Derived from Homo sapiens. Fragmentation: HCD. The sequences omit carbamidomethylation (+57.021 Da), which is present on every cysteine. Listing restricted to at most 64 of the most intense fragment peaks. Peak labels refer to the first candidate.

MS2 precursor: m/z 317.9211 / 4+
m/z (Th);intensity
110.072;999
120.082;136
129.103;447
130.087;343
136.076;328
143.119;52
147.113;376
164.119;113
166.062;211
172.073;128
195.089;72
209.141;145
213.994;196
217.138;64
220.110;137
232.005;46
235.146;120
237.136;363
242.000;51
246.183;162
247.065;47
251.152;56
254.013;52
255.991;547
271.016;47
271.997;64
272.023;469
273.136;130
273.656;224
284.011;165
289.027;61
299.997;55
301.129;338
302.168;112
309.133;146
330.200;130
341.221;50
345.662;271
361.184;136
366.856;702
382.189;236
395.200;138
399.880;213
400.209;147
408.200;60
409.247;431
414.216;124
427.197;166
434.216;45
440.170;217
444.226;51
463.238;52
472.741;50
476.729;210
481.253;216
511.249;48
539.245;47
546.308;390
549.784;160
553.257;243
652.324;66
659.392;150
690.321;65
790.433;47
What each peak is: 110.072 [H immonium] | 129.103 [y1-H2O] | 130.087 [y1-NH3] | 136.076 [Y immonium] | 143.119 [a2] | 147.113 [y1] | 172.073 [int(GN)] | 195.089 [int(HG)] | 209.141 [int(VH-CO)] | 237.136 [int(VH)] | 246.183 [y2] | 251.152 [int(LH)] | 273.656 [y4++] | 309.133 [int(HGN)] | 330.200 [y5++] | 366.856 [y9+++] | 399.880 [y10+++] | 408.200 [int(VHGN)] | 409.247 [y3] | 414.216 [int(LHY)] | 444.226 [y7-NH3++] | 472.741 [y8-NH3++] | 481.253 [y8++] | 546.308 [y4] | 549.784 [y9++] | 659.392 [y5] | 790.433 [y6]
Potential peptides: {"AVHGNMLHYVK": "99%"}
Modified residues: none | Molecular formula: C57H89N17O14S | Precursor error: +4.5 ppm | Backbone bonds with an ion: 9 of 10 | From protein: Coatomer subunit alpha (COPA, P53621) | Residues: 327-337 | Organism: Homo sapiens | Stretches of unproven order: G4-N5